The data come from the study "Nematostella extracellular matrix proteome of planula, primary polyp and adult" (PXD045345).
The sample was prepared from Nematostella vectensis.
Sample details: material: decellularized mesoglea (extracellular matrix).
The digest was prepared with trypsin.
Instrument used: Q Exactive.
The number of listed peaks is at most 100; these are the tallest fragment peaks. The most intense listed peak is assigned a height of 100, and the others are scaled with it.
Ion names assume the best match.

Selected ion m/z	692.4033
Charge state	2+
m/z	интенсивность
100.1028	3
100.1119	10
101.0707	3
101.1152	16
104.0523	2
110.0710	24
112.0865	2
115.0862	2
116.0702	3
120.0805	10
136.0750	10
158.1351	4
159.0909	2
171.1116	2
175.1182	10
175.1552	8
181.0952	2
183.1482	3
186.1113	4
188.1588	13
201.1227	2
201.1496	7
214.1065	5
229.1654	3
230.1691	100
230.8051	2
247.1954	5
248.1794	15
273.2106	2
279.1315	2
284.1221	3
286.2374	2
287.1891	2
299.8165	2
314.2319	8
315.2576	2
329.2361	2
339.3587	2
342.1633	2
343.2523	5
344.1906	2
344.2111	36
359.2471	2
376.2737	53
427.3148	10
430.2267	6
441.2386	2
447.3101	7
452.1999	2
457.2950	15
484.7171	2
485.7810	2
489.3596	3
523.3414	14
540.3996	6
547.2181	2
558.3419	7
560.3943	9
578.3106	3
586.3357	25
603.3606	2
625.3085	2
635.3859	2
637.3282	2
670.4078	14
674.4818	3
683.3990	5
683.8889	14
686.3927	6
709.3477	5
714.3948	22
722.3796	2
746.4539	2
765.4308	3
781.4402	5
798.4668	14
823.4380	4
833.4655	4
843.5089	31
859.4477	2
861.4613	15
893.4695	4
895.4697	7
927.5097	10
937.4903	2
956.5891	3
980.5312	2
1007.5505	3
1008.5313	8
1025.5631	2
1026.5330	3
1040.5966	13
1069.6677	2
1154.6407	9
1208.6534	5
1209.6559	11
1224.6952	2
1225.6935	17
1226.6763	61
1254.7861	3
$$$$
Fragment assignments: imm. Q at 101.0707; imm. F at 120.0805; cleaved tag at 230.1691; b1 at 344.2111; y1-NH3 at 359.2471; y1 at 376.2737; b2 at 457.2950; y2 at 523.3414; a3 at 558.3419; b3 at 586.3357; y3 at 670.4078; p-H2O++ at 683.3990; p-NH3++ at 683.8889; b4 at 714.3948; y4-NH3 at 781.4402; y4 at 798.4668; a5 at 833.4655; b5 at 861.4613; y5 at 927.5097; a6 at 980.5312; b6 at 1008.5313; y6 at 1040.5966
First choice: (+229.16)-NLEQFFK(+229.16) - 99%
Calculated monoisotopic mass: 1382.7964 Da | Mass error: -3.1 ppm | Matched intensity: 47% | Backbone bonds with an ion: 6 of 6 | Observed mass: 1382.792 Da | Order taken from the database: none